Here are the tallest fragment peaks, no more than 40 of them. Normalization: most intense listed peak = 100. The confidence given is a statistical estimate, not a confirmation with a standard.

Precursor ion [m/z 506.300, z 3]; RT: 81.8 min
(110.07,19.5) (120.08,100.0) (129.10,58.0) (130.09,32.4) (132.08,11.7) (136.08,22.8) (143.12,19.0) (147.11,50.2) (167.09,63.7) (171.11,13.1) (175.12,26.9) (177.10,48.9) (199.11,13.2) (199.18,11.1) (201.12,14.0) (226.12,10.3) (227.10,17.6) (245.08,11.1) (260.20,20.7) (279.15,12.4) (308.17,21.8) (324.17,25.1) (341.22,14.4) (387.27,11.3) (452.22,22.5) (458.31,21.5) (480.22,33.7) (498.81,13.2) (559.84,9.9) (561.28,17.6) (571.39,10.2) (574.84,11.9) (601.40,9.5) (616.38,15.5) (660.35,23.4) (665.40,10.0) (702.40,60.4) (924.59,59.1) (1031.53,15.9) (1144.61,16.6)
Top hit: IGDLH[Carbamidomethyl]PQIVNLLK
Est. probability: 90%
Calculated mass: 1515.8773 Da | Bond coverage: 8 of 12 | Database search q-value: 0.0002 | Organism: Homo sapiens
Assignments:
H immonium: 110.07
y1-18: 129.10
y1-17: 130.09
a2: 143.12
y1: 147.11
b2: 171.11
y2: 260.20
internal-QIV: 341.22
internal-GDLH[Carbamidomethyl]: 480.22
y9(2+): 559.84
y10(2+): 616.38
internal-PQIVNL: 665.40
y12(2+): 702.40
y8: 924.59
b10: 1144.61

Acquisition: Source species: Homo sapiens. The sample was digested using trypsin. Fragmentation: HCD; instrument: Q Exactive.